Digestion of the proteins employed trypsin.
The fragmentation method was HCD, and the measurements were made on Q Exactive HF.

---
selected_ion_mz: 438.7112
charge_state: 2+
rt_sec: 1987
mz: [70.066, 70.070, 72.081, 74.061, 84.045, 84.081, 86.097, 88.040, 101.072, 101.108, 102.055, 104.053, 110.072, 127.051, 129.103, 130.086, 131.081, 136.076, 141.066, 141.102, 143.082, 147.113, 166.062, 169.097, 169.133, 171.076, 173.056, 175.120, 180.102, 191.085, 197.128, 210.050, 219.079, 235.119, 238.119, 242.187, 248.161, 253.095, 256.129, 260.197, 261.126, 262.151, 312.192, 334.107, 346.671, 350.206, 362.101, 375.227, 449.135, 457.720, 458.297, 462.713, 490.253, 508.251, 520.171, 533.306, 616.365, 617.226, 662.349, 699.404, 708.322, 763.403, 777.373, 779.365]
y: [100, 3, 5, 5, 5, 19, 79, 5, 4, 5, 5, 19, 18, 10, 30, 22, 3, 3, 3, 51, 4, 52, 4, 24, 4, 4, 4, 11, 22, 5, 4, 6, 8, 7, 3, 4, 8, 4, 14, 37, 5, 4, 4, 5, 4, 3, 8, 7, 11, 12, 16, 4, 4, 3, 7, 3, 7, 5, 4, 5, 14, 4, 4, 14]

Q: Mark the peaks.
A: 147.113 y1; 260.197 y2; 375.227 y3; 490.253 y4; 708.322 y6; 779.365 y7; 169.097 b2; 256.129 b3; 617.226 b6; 129.103 y1-H2O; 130.086 y1-NH3; 242.187 y2-H2O; 238.119 b3-H2O; 141.102 a2; 191.085 internal SM-CO; 219.079 internal SM; 334.107 internal SMD; 362.101 internal MDD; 449.135 internal SMDD; 70.066 immonium P; 84.081 immonium K-NH3; 86.097 immonium L/I; 88.040 immonium D; 101.108 immonium K; 104.053 immonium M

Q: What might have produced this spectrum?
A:
- PASMDDIK - almost certain, 99%

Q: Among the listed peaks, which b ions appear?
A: b2, b3 and b6.

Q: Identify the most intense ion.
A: m/z 70.066 is labelled immonium P, which refers to the immonium ion of proline.

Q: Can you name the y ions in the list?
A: y1, y2, y3, y4, y6 and y7.